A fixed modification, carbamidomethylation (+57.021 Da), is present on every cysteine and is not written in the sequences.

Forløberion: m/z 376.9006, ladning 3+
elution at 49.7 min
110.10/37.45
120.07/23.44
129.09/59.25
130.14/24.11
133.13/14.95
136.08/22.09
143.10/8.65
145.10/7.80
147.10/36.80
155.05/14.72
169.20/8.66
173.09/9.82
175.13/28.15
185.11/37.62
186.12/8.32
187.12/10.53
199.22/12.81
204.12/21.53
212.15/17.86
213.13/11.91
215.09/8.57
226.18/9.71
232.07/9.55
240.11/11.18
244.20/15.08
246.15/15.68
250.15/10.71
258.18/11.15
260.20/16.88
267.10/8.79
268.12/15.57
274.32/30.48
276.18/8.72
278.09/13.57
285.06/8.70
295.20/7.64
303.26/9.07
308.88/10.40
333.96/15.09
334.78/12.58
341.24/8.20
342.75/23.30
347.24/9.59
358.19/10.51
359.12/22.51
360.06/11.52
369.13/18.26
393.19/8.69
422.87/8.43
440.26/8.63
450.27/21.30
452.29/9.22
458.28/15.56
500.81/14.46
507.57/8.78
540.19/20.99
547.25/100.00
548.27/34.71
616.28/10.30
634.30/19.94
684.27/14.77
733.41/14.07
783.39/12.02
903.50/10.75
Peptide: KPGIVSPFKR
Match confidence: high
Also possible: none
Modifications: none; Intensity explained: 30%; Cleavages seen: 8 of 9; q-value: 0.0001; Source protein: Cerebral cavernous malformations protein 2 homolog (Ccm2, Q8K2Y9); Position in protein: 10-19; Observed mass: 1127.680 Da
Assignments: y4 at 547.25; y4 iso1 at 548.27; y4(2+) at 274.32; y1 at 175.13; Imm-F at 120.07; y3 at 450.27; y5 at 634.30; y9(2+) at 500.81; y6 at 733.41; y8 at 903.50; b2 at 226.18; y8(2+) at 452.29; y2 at 303.26

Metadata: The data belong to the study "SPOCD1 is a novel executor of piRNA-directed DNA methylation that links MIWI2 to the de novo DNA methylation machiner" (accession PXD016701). Derived from Mus musculus. Sample details: material: foetal testis; time: embryonic day 16.5; genotype: Spocd1 HA-tagged (Spocd1HA/+); treatment: benzonase; extract: anti-HA immunoprecipitation. The peptides come from proteins digested with trypsin. Instrument: Orbitrap Fusion Lumos; fragmentation: HCD. The fragment scans are low resolution (about ±0.5 m/z).